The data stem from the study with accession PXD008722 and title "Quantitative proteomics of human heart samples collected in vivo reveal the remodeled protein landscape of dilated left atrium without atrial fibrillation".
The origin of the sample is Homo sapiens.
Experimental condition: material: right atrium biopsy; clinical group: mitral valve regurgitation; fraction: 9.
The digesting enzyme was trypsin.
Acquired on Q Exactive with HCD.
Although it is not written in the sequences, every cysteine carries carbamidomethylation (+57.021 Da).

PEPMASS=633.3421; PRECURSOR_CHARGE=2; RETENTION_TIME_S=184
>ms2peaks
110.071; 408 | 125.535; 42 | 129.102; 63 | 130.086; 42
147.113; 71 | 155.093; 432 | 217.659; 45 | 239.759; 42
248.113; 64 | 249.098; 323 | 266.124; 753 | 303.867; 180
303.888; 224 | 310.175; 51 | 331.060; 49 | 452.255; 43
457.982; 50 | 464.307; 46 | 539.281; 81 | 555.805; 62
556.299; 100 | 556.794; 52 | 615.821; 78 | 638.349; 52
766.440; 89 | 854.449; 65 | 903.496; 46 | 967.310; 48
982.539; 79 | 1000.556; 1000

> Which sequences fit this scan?
HQPHKVTQYK (99%)

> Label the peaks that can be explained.
147.11: y1, 310.18: y2, 539.28: y4, 638.35: y5, 766.44: y6, 903.50: y7, 452.26: y7^2, 1000.56: y8, 266.12: b2, 129.10: y1-H2O, 130.09: y1-NH3, 982.54: y8-H2O, 555.81: y9-H2O^2, 556.30: y9-NH3^2, 248.11: b2-H2O, 249.10: b2-NH3, 110.07: Imm-H

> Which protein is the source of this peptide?
Large ribosomal subunit protein eL42 (RPL36A, P83881), residues 18 to 27 (shared; other genes: 1).